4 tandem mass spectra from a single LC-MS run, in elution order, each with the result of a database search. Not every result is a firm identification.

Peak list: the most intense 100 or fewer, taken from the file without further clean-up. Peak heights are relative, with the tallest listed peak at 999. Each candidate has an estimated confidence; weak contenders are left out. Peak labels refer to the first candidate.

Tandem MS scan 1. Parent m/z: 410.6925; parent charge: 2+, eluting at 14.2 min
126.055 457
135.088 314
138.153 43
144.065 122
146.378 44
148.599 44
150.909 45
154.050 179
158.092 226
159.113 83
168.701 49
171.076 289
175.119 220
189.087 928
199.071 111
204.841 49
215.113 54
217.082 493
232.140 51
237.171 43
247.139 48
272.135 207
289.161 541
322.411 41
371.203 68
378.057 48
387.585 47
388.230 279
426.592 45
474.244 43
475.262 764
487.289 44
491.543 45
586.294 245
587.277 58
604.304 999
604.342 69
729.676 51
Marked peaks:
- y1-NH3, 158.092
- y1, 175.119
- y2-NH3, 215.113
- y2, 232.140
- y3-NH3, 272.135
- y3, 289.161
- y4-NH3, 371.203
- y4, 388.230
Ranking:
#1 (+42.01)-M(+15.99)GWVGGR (confidence 0.75)

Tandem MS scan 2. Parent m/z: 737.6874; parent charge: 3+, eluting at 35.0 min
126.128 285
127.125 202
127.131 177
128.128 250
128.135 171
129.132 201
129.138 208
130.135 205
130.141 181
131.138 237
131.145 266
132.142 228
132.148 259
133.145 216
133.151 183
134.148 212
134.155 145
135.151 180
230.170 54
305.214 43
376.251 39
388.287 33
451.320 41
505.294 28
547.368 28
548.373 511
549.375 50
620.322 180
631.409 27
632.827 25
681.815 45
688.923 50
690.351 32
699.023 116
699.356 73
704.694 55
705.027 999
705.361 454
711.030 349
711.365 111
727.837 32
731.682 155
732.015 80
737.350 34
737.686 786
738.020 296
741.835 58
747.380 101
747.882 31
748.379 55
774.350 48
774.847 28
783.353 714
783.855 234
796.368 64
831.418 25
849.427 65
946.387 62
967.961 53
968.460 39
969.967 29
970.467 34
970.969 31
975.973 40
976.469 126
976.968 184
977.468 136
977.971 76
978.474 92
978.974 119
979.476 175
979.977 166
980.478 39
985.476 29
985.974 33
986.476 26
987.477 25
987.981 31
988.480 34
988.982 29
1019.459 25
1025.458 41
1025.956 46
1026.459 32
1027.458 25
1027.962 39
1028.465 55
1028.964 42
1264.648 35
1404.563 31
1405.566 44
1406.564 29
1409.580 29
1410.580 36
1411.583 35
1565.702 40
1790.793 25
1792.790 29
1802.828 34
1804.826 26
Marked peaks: -
Ranking: unassigned

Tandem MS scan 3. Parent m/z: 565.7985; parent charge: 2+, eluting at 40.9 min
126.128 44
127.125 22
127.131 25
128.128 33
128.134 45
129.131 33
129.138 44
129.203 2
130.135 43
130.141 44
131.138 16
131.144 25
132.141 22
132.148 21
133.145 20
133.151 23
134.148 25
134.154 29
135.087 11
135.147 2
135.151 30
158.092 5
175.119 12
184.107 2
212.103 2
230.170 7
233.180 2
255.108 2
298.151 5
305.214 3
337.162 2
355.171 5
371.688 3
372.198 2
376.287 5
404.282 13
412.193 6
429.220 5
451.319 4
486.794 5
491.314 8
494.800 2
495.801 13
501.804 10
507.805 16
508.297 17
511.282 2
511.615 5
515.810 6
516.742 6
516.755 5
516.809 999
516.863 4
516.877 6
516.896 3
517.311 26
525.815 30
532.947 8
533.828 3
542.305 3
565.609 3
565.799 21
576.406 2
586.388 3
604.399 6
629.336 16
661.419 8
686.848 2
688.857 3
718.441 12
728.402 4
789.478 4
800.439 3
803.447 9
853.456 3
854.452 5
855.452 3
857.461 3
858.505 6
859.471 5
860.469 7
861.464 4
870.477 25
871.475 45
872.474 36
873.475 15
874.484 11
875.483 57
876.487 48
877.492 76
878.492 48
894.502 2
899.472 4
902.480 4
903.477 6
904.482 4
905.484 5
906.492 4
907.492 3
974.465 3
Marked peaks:
- reporter ion, 126.128
- reporter ion, 127.125
- reporter ion, 127.131
- reporter ion, 128.128
- reporter ion, 128.134
- reporter ion, 129.131
- reporter ion, 129.138
- reporter ion, 130.135
- reporter ion, 130.141
- reporter ion, 131.138
- reporter ion, 131.144
- reporter ion, 132.141
- reporter ion, 132.148
- reporter ion, 133.145
- reporter ion, 133.151
- reporter ion, 134.148
- reporter ion, 134.154
- reporter ion, 135.147
- reporter ion, 135.151
- y1-NH3, 158.092
- y1, 175.119
- intact tag, 305.214
- y4-H3PO4, 372.198
- a1, 376.287
- b1, 404.282
- y5-H3PO4, 429.220
- b2, 491.314
- p-H3PO4^2+, 516.809
- y6-H3PO4, 542.305
- p^2+, 565.799
- a3, 576.406
- b3-H2O, 586.388
- b3, 604.399
- y7-H3PO4, 629.336
- b4, 661.419
- b5, 718.441
- b6, 789.478
- b7-H3PO4, 858.505
Ranking:
#1 (+304.21)-VSLGGAS(+79.97)R (confidence 0.60)

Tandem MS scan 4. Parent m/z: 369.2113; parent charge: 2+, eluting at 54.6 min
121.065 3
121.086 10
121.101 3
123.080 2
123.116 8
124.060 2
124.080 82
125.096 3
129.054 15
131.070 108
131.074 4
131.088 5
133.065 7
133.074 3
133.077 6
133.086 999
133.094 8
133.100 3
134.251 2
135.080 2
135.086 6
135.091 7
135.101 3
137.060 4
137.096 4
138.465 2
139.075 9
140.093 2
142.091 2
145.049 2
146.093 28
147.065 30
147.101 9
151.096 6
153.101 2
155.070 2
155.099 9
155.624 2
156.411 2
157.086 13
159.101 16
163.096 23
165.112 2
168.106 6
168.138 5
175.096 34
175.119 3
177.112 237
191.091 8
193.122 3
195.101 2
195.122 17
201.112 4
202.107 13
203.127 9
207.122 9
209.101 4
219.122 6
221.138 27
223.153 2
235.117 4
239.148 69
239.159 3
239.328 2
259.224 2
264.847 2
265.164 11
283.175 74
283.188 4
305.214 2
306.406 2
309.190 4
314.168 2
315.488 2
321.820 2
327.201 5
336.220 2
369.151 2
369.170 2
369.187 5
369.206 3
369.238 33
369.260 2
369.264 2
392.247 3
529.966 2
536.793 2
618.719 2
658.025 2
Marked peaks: -
Ranking: no peptide assigned

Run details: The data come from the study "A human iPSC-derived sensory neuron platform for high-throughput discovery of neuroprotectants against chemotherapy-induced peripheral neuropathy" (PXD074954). The origin of the sample is Homo sapiens. Sample details: run type: fraction series; extract: Fe-NTA phosphopeptide enrichment; fraction: 10. Proteins were digested with trypsin. Instrument = Orbitrap Ascend; fragmentation = HCD.